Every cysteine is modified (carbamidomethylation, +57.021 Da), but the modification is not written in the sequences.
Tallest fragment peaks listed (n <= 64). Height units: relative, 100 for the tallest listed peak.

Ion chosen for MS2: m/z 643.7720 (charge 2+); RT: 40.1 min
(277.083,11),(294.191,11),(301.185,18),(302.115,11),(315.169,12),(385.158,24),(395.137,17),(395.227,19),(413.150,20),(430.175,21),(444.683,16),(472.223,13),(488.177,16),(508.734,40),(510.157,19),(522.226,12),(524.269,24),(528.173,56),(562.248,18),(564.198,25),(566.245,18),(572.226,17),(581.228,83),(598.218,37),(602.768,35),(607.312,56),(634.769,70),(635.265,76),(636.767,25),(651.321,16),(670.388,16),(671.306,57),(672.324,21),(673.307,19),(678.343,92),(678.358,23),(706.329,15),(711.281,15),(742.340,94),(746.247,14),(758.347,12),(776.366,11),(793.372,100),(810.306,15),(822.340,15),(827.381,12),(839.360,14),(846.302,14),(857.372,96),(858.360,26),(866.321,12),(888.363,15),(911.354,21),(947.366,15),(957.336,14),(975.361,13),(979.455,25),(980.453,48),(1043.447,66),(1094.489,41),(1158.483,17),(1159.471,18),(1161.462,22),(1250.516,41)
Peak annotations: 395.227 is y(3), 413.150 is b(3)-NH3, 430.175 is b(3), 488.177 is internal DWDA, 522.226 is y(8) 2+, 524.269 is y(4), 528.173 is b(4)-NH3, 598.218 is b(5)-H2O, 634.769 is parent-H2O 2+, 635.265 is parent-NH3 2+, 671.306 is y(5), 678.343 is y(6)-CH4SO, 742.340 is y(6), 746.247 is b(6)-NH3, 793.372 is y(7)-CH4SO, 839.360 is y(7)-H2O, 857.372 is y(7), 975.361 is b(8)-H2O, 979.455 is y(8)-CH4SO, 1043.447 is y(8), 1158.483 is y(9)
Interpretation: QDWDAM[Oxidation]ETFK - firm
Mods: oxidation on M6 | Mass error: +0.7 ppm | Bonds covered: 7 of 9

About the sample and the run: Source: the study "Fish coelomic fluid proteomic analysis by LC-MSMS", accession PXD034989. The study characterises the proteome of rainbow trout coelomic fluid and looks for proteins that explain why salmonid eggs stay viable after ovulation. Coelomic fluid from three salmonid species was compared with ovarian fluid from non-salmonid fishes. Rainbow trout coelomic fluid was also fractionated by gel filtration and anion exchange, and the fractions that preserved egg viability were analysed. Digested with trypsin. Measured on timsTOF Pro.